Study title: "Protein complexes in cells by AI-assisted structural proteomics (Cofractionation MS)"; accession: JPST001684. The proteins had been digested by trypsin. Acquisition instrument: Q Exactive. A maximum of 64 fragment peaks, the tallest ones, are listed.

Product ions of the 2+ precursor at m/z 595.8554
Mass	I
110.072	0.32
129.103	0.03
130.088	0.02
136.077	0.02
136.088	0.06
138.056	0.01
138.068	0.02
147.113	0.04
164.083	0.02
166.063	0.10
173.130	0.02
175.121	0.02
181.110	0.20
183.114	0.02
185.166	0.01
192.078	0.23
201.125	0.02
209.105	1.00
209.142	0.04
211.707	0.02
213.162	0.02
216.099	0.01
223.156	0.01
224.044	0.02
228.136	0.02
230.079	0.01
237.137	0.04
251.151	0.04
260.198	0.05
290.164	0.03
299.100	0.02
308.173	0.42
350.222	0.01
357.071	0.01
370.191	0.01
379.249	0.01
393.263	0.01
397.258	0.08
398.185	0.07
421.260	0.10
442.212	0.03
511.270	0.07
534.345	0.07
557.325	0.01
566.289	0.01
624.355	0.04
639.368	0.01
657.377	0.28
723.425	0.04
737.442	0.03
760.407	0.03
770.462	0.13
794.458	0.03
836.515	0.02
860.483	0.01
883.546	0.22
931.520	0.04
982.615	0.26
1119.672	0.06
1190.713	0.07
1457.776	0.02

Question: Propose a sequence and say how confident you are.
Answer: AHVILPYHLK
Reliability: 0.99

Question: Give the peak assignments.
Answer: 147.113 is y1+ +K, 260.198 is y2+ +L, 397.258 is y3+ +H, 657.377 is y5+ +PY, 770.462 is y6+ +L, 883.546 is y7+ +I, 982.615 is y8+ +V, 1119.672 is y9+ +H, 209.105 is b2+ +AH, 308.173 is b3+ +V, 421.260 is b4+ +I, 534.345 is b5+ +L, 794.458 is b7+ +PY, 931.520 is b8+ +H, 129.103 is y1-H2O+, 130.088 is y1-NH3+, 379.249 is y3-H2O+, 290.164 is b3-H2O+, 181.110 is a2+, 393.263 is a4+, 1190.713 is p+, 185.166 is internal VI-CO, 209.142 is internal HV-CO, 213.162 is internal VI, 223.156 is internal HL-CO, 237.137 is internal HV, 251.151 is internal HL, 350.222 is internal HVI, 398.185 is internal PYH, 511.270 is internal LPYH, 110.072 is imm H, 136.077 is imm Y